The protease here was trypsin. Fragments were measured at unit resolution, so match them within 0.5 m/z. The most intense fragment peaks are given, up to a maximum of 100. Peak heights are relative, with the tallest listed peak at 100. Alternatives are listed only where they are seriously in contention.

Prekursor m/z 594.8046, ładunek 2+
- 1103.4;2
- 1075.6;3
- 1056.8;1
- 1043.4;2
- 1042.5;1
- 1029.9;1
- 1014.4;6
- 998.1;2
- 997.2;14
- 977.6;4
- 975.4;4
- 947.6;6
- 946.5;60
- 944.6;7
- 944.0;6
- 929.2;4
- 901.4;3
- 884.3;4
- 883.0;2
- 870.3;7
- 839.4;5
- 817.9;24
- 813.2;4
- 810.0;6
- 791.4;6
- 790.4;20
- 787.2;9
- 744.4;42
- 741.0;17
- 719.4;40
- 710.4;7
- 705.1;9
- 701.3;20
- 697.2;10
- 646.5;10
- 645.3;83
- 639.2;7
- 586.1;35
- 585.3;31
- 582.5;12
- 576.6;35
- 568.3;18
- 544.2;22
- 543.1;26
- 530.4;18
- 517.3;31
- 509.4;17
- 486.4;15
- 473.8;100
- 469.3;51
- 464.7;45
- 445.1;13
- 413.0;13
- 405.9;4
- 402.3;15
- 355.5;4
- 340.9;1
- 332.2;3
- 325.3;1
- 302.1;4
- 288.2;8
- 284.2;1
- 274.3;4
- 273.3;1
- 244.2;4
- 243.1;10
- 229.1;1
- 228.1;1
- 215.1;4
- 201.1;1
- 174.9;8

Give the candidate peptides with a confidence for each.
LEW(+15.99)VQDNIR (prob. 0.90)

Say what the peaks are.
a2 (215.1), b2 (243.1), y2 (288.2), y3 (402.3), b3 (445.1), y7++ (473.8), y4 (517.3), precursor-H2O++ (586.1), y5 (645.3), y5 13C (646.5), y6 (744.4), b6 (787.2), b7-NH3 (884.3), b7 (901.4), y7 (946.5), y7 13C (947.6), b8 (1014.4), y8 (1075.6)